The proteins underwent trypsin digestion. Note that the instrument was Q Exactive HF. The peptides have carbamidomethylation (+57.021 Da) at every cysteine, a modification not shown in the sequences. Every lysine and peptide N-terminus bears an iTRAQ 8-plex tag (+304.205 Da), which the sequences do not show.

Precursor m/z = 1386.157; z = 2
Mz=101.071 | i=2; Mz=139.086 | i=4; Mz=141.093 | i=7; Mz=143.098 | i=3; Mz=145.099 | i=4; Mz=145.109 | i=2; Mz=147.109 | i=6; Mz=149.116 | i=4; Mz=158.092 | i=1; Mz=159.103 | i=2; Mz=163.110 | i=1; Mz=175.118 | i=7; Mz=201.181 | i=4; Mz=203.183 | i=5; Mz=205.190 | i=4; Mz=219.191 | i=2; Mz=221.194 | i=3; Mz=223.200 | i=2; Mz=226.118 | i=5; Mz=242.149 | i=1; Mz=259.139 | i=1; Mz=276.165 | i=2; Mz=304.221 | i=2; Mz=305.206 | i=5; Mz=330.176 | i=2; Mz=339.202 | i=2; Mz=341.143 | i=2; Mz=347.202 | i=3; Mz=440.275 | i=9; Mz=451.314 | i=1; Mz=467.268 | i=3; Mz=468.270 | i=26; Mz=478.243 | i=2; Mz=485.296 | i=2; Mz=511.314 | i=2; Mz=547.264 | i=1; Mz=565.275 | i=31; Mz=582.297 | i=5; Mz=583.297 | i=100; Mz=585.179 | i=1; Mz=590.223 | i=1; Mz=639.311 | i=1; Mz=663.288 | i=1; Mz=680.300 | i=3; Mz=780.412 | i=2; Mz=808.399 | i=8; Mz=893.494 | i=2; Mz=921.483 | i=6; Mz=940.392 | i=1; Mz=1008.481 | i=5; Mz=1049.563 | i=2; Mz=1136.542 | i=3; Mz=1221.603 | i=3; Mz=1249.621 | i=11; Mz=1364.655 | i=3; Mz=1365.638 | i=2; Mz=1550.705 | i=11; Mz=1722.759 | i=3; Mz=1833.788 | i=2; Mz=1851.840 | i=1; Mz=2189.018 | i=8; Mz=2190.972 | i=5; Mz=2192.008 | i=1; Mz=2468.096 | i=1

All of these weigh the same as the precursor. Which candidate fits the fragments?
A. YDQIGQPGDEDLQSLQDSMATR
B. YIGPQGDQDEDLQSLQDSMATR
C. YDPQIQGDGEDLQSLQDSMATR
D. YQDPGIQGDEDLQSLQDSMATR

YDPQIQGDGEDLQSLQDSMATR, candidate C. Matching the b and y ions to the spectrum gives 13 for A, 12 for B, 19 for C and 12 for D.

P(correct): 0.99
Identified fragments:
101.071	imm. Q
158.092	y1-NH3
175.118	y1
226.118	PQ internal
242.149	QI internal
259.139	y2-NH3
276.165	y2
330.176	y3-NH3
339.202	PQI internal
341.143	DPQ internal
347.202	y3
440.275	a1
468.270	b1
478.243	y4
547.264	y5-H2O
565.275	y5
583.297	b2
639.311	PQIQGD internal
663.288	y6-NH3
680.300	y6
780.412	a4
808.399	b4
921.483	b5
1008.481	y9
1049.563	b6
1136.542	y10
1221.603	b8
1249.621	y11
1364.655	y12
1550.705	y14
1722.759	y16
1833.788	y17-NH3
2189.018	y20